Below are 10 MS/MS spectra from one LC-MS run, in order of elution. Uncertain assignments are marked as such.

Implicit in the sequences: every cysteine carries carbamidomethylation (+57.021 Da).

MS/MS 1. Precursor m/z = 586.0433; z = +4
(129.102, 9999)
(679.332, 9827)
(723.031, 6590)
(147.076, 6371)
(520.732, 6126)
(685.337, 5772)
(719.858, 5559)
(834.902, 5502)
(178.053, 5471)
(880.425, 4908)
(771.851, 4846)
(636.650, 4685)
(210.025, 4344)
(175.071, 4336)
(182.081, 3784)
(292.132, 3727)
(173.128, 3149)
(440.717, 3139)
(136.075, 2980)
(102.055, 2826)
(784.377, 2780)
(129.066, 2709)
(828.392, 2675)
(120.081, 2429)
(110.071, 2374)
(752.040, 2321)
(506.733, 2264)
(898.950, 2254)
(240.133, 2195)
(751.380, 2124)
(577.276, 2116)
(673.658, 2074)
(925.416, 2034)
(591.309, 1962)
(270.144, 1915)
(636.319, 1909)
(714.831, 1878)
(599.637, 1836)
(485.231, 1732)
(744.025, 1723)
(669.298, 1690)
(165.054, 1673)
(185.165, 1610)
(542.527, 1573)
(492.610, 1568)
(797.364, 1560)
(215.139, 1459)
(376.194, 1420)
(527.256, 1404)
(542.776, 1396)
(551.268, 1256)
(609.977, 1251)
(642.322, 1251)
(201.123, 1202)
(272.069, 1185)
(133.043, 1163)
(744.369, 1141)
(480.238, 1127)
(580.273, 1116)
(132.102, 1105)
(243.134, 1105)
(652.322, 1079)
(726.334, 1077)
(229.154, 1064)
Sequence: SSIEQKTEGAEKKQQMAREY
Assignment confidence: very strong, 99%
Competing matches: none close
Calculated monoisotopic mass: 2340.1380 Da
Specificity: one end was not made by the enzyme
Fragment ions: 102.055 imm. E | 136.075 imm. Y | 147.076 a(2) | 175.071 b(2) | 182.081 y(1) | 270.144 b(3)-H2O | 480.238 y(12)^3 | 527.256 y(8)^2 | 542.527 y(18)^4 | 542.776 y(18)^4 13C | 591.309 y(9)^2 | 599.637 y(15)^3 | 642.322 y(16)^3 | 669.298 y(5) | 685.337 y(17)^3 | 719.858 y(12)^2 | 723.031 y(18)^3 | 752.040 y(19)^3 | 784.377 y(13)^2 | 797.364 y(6) | 834.902 y(14)^2 | 898.950 y(15)^2 | 925.416 y(7)

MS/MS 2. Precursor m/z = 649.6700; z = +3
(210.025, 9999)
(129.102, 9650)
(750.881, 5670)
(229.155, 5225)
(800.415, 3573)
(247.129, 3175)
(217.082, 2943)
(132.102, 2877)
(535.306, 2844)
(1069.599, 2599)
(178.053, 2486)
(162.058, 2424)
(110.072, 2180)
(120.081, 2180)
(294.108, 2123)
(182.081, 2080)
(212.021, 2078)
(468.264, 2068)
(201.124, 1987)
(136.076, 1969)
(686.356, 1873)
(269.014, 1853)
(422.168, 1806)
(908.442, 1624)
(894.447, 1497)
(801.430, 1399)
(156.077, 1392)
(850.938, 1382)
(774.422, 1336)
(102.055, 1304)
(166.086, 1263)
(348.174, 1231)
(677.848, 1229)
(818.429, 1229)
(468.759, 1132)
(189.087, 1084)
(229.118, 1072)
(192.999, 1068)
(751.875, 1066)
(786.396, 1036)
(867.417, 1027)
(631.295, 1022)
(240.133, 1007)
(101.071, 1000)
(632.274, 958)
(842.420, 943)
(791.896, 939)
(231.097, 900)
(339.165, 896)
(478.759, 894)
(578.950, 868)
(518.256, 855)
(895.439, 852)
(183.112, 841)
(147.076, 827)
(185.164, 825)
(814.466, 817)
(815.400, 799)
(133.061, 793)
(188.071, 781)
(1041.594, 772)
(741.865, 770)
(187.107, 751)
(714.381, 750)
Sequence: KKEKATQPETTEEVTDL
Assignment confidence: strong, 90%
Competing matches: none close
Calculated monoisotopic mass: 1945.9844 Da
Specificity: one end was not made by the enzyme
Fragment ions: 101.071 imm. Q | 102.055 imm. E | 129.102 b(2)^2 | 132.102 y(1) | 229.118 y(2)-H2O | 247.129 y(2) | 348.174 y(3) | 677.848 b(12)-NH3^2 | 686.356 b(12)^2 | 741.865 b(13)-H2O^2 | 750.881 b(13)^2 | 791.896 b(14)-NH3^2 | 800.415 b(14)^2 | 814.466 b(7) | 842.420 b(15)-NH3^2 | 850.938 b(15)^2 | 908.442 b(16)^2

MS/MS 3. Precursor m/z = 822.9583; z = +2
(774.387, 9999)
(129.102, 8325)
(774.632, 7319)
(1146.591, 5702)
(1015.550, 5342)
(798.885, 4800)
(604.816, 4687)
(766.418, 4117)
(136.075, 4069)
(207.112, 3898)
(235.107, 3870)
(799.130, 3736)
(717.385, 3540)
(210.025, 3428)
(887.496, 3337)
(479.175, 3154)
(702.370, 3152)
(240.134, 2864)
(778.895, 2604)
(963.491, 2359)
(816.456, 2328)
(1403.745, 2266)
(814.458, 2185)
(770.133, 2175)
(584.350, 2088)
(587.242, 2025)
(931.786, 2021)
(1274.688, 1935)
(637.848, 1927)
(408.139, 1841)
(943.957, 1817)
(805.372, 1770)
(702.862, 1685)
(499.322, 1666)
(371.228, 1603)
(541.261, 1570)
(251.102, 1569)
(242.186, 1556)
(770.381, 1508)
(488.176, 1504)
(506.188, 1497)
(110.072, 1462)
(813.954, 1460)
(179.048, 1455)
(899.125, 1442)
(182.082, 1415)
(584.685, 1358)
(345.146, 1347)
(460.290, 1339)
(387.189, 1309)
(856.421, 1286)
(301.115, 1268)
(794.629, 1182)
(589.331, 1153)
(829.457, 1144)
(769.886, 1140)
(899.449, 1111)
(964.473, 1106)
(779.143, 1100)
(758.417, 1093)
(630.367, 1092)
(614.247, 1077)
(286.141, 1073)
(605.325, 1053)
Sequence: LKEKMQAVQEATRL
Assignment confidence: very strong, 99%
Competing matches: none close
Calculated monoisotopic mass: 1643.9029 Da
Specificity: one end was not made by the enzyme
Fragment ions: 242.186 b(2) | 371.228 b(3) | 460.290 y(4) | 499.322 b(4) | 589.331 y(5) | 630.367 b(5) | 637.848 y(11)^2 | 702.370 y(12)^2 | 717.385 y(6) | 758.417 b(6) | 766.418 y(13)^2 | 813.954 precursor-H2O^2 | 814.458 precursor-H2O^2 13C | 816.456 y(7) | 829.457 b(7) | 887.496 y(8) | 1015.550 y(9) | 1146.591 y(10) | 1274.688 y(11) | 1403.745 y(12)

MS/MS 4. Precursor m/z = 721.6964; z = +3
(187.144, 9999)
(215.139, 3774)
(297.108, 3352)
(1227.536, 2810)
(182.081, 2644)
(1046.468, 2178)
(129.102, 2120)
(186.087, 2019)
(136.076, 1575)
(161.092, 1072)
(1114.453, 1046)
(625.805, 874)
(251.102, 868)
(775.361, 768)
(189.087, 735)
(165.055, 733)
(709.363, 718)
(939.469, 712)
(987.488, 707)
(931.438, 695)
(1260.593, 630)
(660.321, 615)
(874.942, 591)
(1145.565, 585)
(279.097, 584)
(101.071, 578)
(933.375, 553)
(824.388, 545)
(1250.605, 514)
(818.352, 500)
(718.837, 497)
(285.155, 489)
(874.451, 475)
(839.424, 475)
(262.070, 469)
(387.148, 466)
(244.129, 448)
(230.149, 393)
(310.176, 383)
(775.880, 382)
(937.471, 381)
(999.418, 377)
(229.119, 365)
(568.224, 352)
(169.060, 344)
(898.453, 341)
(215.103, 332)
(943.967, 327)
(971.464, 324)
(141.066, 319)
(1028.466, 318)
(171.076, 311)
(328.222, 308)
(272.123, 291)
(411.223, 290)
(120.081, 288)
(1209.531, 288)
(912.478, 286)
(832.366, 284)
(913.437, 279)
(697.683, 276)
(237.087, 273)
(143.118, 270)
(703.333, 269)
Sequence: ANVEAKLGEPSEIDQRDKY selected as M+1
Assignment confidence: very strong, 99%
Competing matches: none close
Calculated monoisotopic mass: 2161.0651 Da
Fragment ions: 101.071 imm. Q | 136.076 imm. Y | 169.060 b(2)-NH3 | 182.081 y(1) | 186.087 b(2) | 285.155 b(3) | 310.176 y(2) | 625.805 y(10)^2 | 697.683 y(18)^3 | 709.363 y(5) | 718.837 y(12)^2 | 824.388 y(6) | 839.424 y(14)^2 | 874.942 y(15)^2 | 912.478 b(9) | 937.471 y(7) | 939.469 y(16)^2 | 1250.605 y(10)

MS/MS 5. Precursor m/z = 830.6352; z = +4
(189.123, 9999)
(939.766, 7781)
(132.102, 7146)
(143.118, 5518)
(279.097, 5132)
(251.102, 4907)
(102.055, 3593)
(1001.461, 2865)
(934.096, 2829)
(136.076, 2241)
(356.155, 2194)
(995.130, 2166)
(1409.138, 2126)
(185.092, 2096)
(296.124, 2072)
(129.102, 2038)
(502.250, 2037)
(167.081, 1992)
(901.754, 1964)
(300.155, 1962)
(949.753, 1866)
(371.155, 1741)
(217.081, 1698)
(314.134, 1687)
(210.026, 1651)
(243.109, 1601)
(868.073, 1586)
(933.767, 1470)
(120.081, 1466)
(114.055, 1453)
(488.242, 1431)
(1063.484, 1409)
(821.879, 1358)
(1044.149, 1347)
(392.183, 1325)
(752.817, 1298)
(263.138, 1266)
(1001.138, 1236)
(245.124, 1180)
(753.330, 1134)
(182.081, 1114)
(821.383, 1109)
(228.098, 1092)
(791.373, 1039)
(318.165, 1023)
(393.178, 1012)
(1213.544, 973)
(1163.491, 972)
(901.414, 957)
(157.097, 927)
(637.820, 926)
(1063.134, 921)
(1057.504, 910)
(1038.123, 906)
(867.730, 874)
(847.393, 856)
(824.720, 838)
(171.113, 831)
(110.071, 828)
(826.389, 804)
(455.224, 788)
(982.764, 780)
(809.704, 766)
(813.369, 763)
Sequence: DYLTQVEKECKEKEKPSYDTETDPSEGL selected as M+1
Assignment confidence: strong, 90%
Competing matches: none close
Calculated monoisotopic mass: 3317.5133 Da
Fragment ions: 102.055 imm. E | 132.102 y(1) | 136.076 imm. Y | 157.097 internal-PS-CO | 167.081 internal-PS-H2O | 171.113 y(2)-H2O | 185.092 internal-PS | 189.123 y(2) | 217.081 internal-DT | 251.102 a(2) | 279.097 b(2) | 296.124 internal-TDP-H2O | 300.155 y(3)-H2O | 314.134 internal-TDP | 318.165 y(3) | 371.155 internal-PSEG | 392.183 b(3) | 502.250 y(5) | 824.720 b(20)^3 | 826.389 b(13)^2 | 867.730 b(21)^3 | 901.414 b(22)^3 | 901.754 b(22)^3 13C | 939.766 b(23)^3 | 1001.138 b(25)^3 | 1044.149 b(26)^3 | 1063.134 b(27)^3 | 1409.138 b(23)^2

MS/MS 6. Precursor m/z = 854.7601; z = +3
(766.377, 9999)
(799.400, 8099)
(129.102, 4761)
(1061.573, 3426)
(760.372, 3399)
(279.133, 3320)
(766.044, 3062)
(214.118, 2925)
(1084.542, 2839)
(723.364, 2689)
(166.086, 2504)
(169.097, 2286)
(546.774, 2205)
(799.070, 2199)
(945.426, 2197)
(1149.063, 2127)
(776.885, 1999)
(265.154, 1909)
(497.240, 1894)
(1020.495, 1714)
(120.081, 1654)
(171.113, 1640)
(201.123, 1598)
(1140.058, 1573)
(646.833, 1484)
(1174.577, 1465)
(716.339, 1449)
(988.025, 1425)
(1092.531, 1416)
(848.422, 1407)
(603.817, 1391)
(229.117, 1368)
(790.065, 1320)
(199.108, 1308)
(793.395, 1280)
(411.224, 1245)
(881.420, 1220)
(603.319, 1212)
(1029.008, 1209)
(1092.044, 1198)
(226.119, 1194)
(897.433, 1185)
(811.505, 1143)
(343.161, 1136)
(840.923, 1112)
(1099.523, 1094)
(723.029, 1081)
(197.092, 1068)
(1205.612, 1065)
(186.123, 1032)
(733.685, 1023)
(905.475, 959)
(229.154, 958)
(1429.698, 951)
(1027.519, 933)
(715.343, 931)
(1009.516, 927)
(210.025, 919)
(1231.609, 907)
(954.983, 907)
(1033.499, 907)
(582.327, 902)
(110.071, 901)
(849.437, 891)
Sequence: VNEEDHLRVISMQ[+0.9840]KGGNMKEVF selected as M+1
Assignment confidence: strong, 85%
Competing matches: none close
Calculated monoisotopic mass: 2560.2414 Da
Fragment ions: 110.071 imm. H | 120.081 imm. F | 166.086 y(1) | 186.123 a(2) | 197.092 b(2)-NH3 | 214.118 b(2) | 265.154 y(2) | 343.161 b(3) | 497.240 b(8)^2 | 546.774 b(9)^2 | 603.319 b(10)^2 | 603.817 b(10)^2 13C | 646.833 b(11)^2 | 776.885 b(13)^2 | 840.923 b(14)^2 | 848.422 precursor-H2O^3 | 881.420 y(8) | 954.983 b(17)^2 | 988.025 y(17)^2 | 1009.516 y(9) | 1020.495 b(18)^2 | 1084.542 b(19)^2 | 1092.531 b(9) | 1140.058 b(20)-H2O^2 | 1149.063 b(20)^2 | 1174.577 y(20)^2 | 1205.612 b(10) | 1231.609 y(21)^2

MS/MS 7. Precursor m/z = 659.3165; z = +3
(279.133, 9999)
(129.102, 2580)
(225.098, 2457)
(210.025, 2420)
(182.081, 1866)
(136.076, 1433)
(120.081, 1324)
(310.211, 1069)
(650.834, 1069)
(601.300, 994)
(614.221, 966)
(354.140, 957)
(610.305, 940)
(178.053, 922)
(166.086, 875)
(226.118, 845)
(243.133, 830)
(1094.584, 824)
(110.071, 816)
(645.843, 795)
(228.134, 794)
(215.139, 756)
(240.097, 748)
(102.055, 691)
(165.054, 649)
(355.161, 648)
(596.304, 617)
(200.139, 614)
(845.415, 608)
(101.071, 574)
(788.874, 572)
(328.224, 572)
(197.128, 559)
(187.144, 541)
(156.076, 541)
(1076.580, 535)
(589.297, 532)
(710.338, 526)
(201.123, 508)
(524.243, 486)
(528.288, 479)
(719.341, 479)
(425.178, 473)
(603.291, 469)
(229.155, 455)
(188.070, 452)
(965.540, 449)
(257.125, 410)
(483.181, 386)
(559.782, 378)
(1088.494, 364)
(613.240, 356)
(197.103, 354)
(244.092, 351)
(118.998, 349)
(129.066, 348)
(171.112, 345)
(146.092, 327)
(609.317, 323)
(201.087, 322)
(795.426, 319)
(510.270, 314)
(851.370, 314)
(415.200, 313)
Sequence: QQENMKPQEQLTLEPY
Assignment confidence: weak, 60%
Competing matches: none close
Fragment ions: 101.071 a(1) | 102.055 imm. E | 136.076 imm. Y | 182.081 y(1) | 240.097 b(2)-NH3 | 257.125 b(2) | 279.133 y(2) | 310.211 internal-LTL-H2O | 328.224 internal-LTL | 355.161 internal-PQE | 483.181 b(4)-NH3 | 596.304 internal-PQEQL | 613.240 b(5)-H2O | 614.221 b(5)-NH3 | 719.341 b(12)-H2O^2

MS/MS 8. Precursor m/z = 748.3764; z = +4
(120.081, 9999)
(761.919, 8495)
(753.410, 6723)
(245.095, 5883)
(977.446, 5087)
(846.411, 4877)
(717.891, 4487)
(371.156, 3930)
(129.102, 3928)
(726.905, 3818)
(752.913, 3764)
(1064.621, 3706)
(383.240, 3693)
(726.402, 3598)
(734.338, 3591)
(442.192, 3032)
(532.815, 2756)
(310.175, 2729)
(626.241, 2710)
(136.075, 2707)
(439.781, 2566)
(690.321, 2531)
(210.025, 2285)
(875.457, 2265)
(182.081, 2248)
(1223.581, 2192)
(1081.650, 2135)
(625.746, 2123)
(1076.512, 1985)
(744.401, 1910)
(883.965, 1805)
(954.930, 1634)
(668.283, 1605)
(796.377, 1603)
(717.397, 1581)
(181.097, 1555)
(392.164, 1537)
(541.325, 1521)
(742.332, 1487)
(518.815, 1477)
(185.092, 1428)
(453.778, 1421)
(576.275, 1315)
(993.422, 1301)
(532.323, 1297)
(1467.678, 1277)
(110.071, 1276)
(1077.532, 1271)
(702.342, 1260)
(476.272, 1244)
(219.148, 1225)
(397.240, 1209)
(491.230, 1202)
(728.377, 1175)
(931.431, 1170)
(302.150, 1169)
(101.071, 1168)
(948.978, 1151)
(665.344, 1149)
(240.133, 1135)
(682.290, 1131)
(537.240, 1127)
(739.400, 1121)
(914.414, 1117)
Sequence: QGGAKRVIISAPSADAPM[+15.9949]FVMGVNHEKY selected as M+1
Assignment confidence: strong, 90%
Competing matches: none close
Calculated monoisotopic mass: 2988.4950 Da
Fragment ions: 101.071 a(1) | 110.071 imm. H | 120.081 imm. F | 136.075 imm. Y | 182.081 y(1) | 185.092 internal-PS | 245.095 internal-PM[+15.9949] | 310.175 y(2) | 371.156 internal-PSAD | 392.164 internal-PM[+15.9949]F | 397.240 b(8)-NH3^2 | 442.192 internal-PSADA | 453.778 b(9)-NH3^2 | 491.230 internal-PM[+15.9949]FV | 532.323 b(11)-H2O^2 | 532.815 b(11)-NH3^2 | 541.325 b(11)^2 | 576.275 y(4) | 690.321 y(5) | 702.342 y(12)-CH4SO^2 | 717.397 b(15)-H2O^2 | 717.891 b(15)-NH3^2 | 726.402 b(15)^2 | 726.905 b(15)^2 13C | 734.338 y(12)^2 | 752.913 b(16)-H2O^2 | 753.410 b(16)-NH3^2 | 761.919 b(16)^2 | 846.411 y(7) | 875.457 b(18)-NH3^2 | 883.965 b(18)^2 | 948.978 b(19)-NH3^2 | 954.930 y(17)^2 | 977.446 y(8) | 1064.621 b(11)-NH3 | 1076.512 y(9) | 1081.650 b(11) | 1223.581 y(10) | 1467.678 y(12)

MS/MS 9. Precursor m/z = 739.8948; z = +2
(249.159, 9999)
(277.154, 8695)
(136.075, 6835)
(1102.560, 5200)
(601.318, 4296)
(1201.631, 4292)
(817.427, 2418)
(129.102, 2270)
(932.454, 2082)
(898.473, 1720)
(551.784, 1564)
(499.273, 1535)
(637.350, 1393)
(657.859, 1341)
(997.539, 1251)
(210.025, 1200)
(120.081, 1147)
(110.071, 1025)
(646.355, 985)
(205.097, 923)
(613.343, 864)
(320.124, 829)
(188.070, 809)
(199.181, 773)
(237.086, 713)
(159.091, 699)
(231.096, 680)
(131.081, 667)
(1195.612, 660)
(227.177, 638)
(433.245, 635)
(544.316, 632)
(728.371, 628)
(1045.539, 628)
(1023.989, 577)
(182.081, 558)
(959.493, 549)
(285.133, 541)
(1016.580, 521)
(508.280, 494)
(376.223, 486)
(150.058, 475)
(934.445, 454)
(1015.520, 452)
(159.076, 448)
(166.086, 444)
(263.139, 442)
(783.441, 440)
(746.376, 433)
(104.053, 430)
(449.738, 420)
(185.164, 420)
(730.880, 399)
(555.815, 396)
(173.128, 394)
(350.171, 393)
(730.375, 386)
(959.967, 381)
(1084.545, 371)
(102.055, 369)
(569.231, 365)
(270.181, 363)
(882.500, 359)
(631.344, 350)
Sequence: YLVGLDARKAADW selected as M+1
Assignment confidence: very strong, 99%
Competing matches: none close
Calculated monoisotopic mass: 1476.7725 Da
Fragment ions: 136.075 imm. Y | 159.091 imm. W | 205.097 y(1) | 249.159 a(2) | 270.181 internal-LVG | 277.154 b(2) | 320.124 y(2) | 376.223 b(3) | 433.245 b(4) | 544.316 b(10)^2 | 551.784 y(10)^2 | 601.318 y(11)^2 | 637.350 b(12)^2 | 657.859 y(12)^2 | 730.880 precursor-NH3^2 | 817.427 y(7) | 932.454 y(8) | 1016.580 b(9) | 1045.539 y(9) | 1084.545 y(10)-H2O | 1102.560 y(10) | 1201.631 y(11)

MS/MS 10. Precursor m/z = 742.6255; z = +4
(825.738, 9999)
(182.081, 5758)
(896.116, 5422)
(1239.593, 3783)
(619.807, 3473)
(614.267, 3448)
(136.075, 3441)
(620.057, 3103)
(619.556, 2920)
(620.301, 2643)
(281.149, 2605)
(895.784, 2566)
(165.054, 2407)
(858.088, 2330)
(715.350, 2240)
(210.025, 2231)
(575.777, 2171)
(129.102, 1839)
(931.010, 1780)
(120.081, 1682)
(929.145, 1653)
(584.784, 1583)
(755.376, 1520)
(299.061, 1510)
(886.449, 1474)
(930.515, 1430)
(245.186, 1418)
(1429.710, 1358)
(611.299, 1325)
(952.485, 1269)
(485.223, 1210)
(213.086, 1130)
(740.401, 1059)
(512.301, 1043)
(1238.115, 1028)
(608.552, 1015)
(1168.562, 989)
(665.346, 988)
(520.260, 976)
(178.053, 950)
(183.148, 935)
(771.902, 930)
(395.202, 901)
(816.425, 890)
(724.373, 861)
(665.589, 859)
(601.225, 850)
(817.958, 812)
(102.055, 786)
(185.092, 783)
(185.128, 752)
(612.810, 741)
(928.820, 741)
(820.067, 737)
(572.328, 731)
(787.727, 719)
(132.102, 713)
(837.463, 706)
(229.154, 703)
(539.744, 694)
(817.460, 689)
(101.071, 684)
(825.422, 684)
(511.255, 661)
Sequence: PDSWDKDVYPEPPRRTPVQPNPIVY selected as M+2
Assignment confidence: strong, 85%
Competing matches: none close
Calculated monoisotopic mass: 2964.4770 Da
Fragment ions: 101.071 imm. Q | 102.055 imm. E | 136.075 imm. Y | 182.081 y(1) | 185.092 a(2) | 213.086 b(2) | 281.149 y(2) | 601.225 b(5) | 755.376 b(19)^3 | 787.727 b(20)^3 | 817.460 y(14)^2 | 817.958 y(14)^2 13C | 825.738 b(21)^3 | 858.088 b(22)^3 | 895.784 b(23)^3 | 896.116 b(23)^3 13C | 930.515 y(16)^2 | 931.010 y(16)^2 13C | 1238.115 b(21)^2

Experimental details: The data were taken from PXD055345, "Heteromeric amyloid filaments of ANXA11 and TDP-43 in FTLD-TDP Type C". This one is from Homo sapiens. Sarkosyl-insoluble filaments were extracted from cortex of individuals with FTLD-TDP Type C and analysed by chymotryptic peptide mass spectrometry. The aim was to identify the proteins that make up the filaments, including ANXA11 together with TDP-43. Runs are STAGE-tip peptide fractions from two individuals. The sample: material: prefrontal cortex, sarkosyl-insoluble filament extract; clinical group: FTLD-TDP type C; extract: sarkosyl-insoluble, chymotrypsin digest; fraction: 1. The peptides come from proteins digested with chymotrypsin. Acquisition: HCD on Q Exactive Plus.